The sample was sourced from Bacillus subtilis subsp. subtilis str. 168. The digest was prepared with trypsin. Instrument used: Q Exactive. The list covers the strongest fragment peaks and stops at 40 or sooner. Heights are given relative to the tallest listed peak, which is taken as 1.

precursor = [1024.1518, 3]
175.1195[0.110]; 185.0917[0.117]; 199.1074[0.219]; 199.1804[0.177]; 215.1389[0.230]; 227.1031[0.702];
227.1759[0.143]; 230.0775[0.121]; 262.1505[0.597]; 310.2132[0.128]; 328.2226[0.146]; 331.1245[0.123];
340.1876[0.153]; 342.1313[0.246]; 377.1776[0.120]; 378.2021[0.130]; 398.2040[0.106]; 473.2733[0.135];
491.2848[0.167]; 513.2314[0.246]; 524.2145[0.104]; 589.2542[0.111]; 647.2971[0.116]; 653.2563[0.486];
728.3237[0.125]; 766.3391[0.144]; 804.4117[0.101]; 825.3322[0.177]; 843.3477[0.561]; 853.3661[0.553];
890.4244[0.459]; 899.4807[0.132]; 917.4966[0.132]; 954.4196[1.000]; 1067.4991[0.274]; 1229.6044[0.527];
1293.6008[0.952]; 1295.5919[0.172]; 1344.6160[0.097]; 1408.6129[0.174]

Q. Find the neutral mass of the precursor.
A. 3069.434 Da, calculated as (m/z − 1.00728) × 3.

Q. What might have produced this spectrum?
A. LLTYLTTEPSVNDSQDPEITSIEM[Oxidation]DSR
Match confidence: secure, 99%

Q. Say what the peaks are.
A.
954.4196 y8
1293.6008 y11
227.1031 int EP
262.1505 y2
853.3661 y7
1229.6044 y11-64
653.2563 y5
890.4244 y8-64
1067.4991 y9
342.1313 int DPE
513.2314 int PSVND
215.1389 int LT
199.1074 int EP-28
199.1804 a2
1408.6129 y12
491.2848 b4
340.1876 int PEI
328.2226 b3
766.3391 y6
227.1759 b2
473.2733 b4-18
917.4966 b8-18
378.2021 int LTY
310.2132 b3-18
331.1245 int DSQ
230.0775 int ND
377.1776 y3
185.0917 int PS
647.2971 y11^2
589.2542 y5-64
175.1195 y1
398.2040 int PSVN
524.2145 y4

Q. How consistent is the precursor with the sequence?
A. A theoretical m/z of 1024.1518 puts the error at 0.0 ppm.

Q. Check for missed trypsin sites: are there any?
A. No, none.

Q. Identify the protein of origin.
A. UDP-N-acetylmuramoyl-L-alanyl-D-glutamate--2,6-diaminopimelate ligase (murE, Q03523), residues 6 to 32.